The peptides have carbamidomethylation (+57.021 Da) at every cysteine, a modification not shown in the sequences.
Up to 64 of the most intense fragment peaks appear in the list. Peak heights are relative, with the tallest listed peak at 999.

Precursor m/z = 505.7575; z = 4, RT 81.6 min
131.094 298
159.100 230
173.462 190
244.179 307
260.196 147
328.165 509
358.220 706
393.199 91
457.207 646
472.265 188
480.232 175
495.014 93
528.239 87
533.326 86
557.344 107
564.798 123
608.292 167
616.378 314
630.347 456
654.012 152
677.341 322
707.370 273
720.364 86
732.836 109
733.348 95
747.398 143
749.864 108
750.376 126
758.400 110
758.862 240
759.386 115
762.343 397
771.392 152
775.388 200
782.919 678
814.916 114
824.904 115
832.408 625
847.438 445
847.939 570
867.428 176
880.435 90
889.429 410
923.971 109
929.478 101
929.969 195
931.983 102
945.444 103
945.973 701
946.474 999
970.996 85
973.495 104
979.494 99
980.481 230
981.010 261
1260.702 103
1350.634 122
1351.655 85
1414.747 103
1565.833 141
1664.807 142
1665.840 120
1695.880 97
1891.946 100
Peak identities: y2 +LK = 260.20, z1 +K = 131.09, z2 +L = 244.18, z5 +AIE = 557.34, z10++ = 564.80, z12++ +RE = 707.37, z13++ +Q = 771.39, z14++ +S = 814.92, z15++ +M = 880.44, c3 +LMM = 393.20, c4 +S = 480.23, c5 +Q = 608.29, c12++ = 732.84, c14++ +AI = 824.90, c15++ +E = 889.43, c16++ +L = 945.97, z8+H = 929.48, z12+H = 1414.75, c16++ iso1 = 946.47
Candidates, best first:
1) LMMSQRESLM(+15.99)SHAIELK: 0.99
Mods: oxidation on M10 | Molecular formula: C84H146N24O27S3 | Calculated mass: 2018.9951 Da | Explained intensity: 31% | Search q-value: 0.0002 | From protein: Phospholipase A-2-activating protein (Plaa, P27612) | Position in protein: 674-690 | Measured neutral mass: 2019.001 Da

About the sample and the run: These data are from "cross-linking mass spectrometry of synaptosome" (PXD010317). Biological source: Mus musculus. Sample conditions: run type: fraction series; strain: C57BL/6; material: hippocampus; extract: synaptosome fraction; treatment: DSSO cross-linking; fraction: SCX fraction 19. The digestion used trypsin. Instrument used: LTQ Orbitrap Elite. Fragmentation used: ETD.